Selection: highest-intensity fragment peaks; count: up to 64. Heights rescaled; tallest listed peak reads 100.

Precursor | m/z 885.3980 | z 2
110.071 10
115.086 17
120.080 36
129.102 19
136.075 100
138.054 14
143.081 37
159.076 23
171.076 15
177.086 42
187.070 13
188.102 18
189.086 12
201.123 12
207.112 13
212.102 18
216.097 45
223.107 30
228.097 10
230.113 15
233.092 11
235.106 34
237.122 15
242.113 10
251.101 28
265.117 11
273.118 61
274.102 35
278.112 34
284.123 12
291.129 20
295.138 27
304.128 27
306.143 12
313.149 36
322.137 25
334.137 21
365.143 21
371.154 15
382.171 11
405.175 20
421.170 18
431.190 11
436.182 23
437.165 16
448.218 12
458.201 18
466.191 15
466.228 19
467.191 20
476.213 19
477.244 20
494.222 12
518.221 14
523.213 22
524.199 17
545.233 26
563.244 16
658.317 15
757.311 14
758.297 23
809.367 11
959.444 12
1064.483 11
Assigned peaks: y2 = 177.086, y3 = 291.129, b2 = 143.081, b3 = 230.113, b5 = 494.222, b8 = 809.367, y2-H2O = 159.076, y3-H2O = 273.118, y3-NH3 = 274.102, y4-H2O = 436.182, y4-NH3 = 437.165, y5-H2O = 523.213, y5-NH3 = 524.199, y7-H2O = 757.311, y7-NH3 = 758.297, b3-H2O = 212.102, b4-H2O = 313.149, b5-H2O = 476.213, b6-H2O = 563.244, b11-H2O = 1064.483, a2 = 115.086, a5 = 466.228, internal ST-H2O = 171.076, internal NT-CO = 188.102, internal ST = 189.086, internal SI = 201.123, internal SF-CO = 207.112, internal NT = 216.097, internal YS-CO = 223.107, internal YS-H2O = 233.092, internal SF = 235.106, internal TY-CO = 237.122, internal YS = 251.101, internal TY = 265.117, internal YN = 278.112, internal SFS-H2O = 304.128, internal SFS = 322.137, internal SYN = 365.143, internal SYNT = 466.191, imm F = 120.080, imm Y = 136.075
ID: AASTYSIDSVSFSYNTG
Probability correct: 90%
Elemental formula: C77H112N18O30
Monoisotopic mass: 1768.7792 Da
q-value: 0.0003
Species: Homo sapiens
Residues whose order the peaks leave open: T4-Y5, S6-D8, S9-Y14, T16-G17

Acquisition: Organism: Homo sapiens. Sample conditions: material: tumor tissue; clinical group: clear cell renal cell carcinoma; extract: HLA class II peptides (Tü39 and L243 immunoprecipitation). Enzyme field: none; sample not digested. Tandem mass spectra were obtained on LTQ Orbitrap by means of HCD fragmentation.